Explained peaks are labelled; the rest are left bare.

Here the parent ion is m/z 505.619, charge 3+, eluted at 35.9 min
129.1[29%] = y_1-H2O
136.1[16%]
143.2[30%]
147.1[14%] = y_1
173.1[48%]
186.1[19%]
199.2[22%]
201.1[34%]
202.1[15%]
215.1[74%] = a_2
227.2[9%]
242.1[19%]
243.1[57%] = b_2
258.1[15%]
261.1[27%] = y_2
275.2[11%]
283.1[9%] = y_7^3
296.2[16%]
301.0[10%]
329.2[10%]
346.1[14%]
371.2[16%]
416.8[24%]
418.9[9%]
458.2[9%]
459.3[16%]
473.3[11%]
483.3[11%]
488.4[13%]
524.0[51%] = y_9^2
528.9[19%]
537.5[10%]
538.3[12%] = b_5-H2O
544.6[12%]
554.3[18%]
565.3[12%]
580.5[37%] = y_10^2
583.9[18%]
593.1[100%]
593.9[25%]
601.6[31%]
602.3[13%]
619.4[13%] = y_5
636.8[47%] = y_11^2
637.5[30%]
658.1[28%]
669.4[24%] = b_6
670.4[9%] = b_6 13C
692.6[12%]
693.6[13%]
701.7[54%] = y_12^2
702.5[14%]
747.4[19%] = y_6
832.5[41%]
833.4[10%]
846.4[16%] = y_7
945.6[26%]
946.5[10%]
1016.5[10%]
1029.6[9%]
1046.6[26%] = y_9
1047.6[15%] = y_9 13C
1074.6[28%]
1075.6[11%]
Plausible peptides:
1) LEIISLVKENDNK | 99%
Calculated mass: 1513.8352 Da
Explained intensity: 37%
Protein match: Peptidase M23 (Ccel_2905, B8I899)
Protein positions: 143-155
Taxon: Ruminiclostridium cellulolyticum
Neutral mass: 1513.835 Da
Residues the ladder does not order: S5-L6, E9-D11

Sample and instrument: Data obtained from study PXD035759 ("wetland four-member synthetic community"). The digestion used trypsin. Fragment spectra were generated by HCD and measured on LTQ Orbitrap Elite. Fragment tolerance: 0.5 m/z.